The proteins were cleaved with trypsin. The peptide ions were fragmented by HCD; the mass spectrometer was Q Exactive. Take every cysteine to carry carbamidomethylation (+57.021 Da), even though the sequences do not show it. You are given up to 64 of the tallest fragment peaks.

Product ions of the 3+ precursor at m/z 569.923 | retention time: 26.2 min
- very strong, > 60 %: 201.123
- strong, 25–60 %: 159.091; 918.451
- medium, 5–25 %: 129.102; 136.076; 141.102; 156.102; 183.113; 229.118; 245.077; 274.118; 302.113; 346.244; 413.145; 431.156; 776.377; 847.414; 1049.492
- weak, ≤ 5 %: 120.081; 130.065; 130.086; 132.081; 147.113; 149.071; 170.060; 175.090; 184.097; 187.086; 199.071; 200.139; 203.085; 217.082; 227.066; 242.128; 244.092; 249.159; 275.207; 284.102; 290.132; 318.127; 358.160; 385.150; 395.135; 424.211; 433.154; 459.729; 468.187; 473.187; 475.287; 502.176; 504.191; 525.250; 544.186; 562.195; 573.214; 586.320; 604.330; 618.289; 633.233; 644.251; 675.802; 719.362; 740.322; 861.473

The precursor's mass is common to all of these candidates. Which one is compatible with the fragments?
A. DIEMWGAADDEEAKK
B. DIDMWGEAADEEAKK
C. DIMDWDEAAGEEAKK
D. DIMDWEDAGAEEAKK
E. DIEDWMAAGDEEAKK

E = DIEDWMAAGDEEAKK. Match counts for b and y ions: 10 for A, 8 for B, 7 for C, 9 for D and 19 for E.

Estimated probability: 99%
Assigned peaks: 129.102 -> y1-H2O; 130.086 -> y1-NH3; 147.113 -> y1; 159.091 -> imm. W; 175.090 -> MA-CO internal; 200.139 -> AK internal; 201.123 -> a2; 203.085 -> MA internal; 217.082 -> ED-CO internal; 227.066 -> ED-H2O internal; 229.118 -> b2; 244.092 -> AGD internal; 245.077 -> ED internal; 274.118 -> DW-CO internal; 275.207 -> y2; 290.132 -> WM-CO internal; 302.113 -> DW internal; 318.127 -> WM internal; 346.244 -> y3; 358.160 -> b3; 413.145 -> EDW-H2O internal; 424.211 -> y8(2+); 431.156 -> EDW internal; 433.154 -> DWM internal; 459.729 -> y9(2+); 473.187 -> b4; 475.287 -> y4; 504.191 -> DWMA internal; 525.250 -> y10(2+); 562.195 -> EDWM internal; 586.320 -> y5-H2O; 604.330 -> y5; 618.289 -> y11(2+); 675.802 -> y12(2+); 719.362 -> y6; 740.322 -> y13(2+); 776.377 -> y7; 847.414 -> y8; 918.451 -> y9; 1049.492 -> y10